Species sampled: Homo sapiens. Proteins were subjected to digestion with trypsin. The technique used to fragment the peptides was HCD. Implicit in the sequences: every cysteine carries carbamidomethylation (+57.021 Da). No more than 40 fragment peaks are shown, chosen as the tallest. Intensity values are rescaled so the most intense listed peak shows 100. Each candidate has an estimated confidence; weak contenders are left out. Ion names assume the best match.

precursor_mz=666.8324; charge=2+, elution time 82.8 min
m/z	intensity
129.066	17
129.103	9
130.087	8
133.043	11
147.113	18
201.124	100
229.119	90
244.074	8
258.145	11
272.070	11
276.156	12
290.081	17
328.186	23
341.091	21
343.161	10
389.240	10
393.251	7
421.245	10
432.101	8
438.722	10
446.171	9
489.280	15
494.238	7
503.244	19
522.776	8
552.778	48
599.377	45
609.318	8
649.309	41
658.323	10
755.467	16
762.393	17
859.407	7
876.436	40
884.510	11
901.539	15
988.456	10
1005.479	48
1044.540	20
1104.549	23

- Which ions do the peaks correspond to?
  y1 147.113, y2 276.156, y4 489.280, y5 649.309, y6 762.393, y7 876.436, y7^2 438.722, y8 1005.479, y8^2 503.244, y9 1104.549, y9^2 552.778, y10^2 609.318, b2 229.119, b3 328.186, y1-H2O 129.103, y1-NH3 130.087, y2-H2O 258.145, y7-NH3 859.407, y8-NH3 988.456, y8-H2O^2 494.238, a2 201.124, parent-NH3^2 658.323, VEN internal 343.161, immonium C(cam) 133.043

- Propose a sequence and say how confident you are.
  DIVENICGREK
ID confidence: firm, 99%

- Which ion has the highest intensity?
  The ion at m/z 201.124 is a2, corresponding to the first 2 residues (DI), charge 1+, minus CO.

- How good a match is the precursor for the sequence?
  By calculation the m/z is 666.8325, which means an error of -0.1 ppm.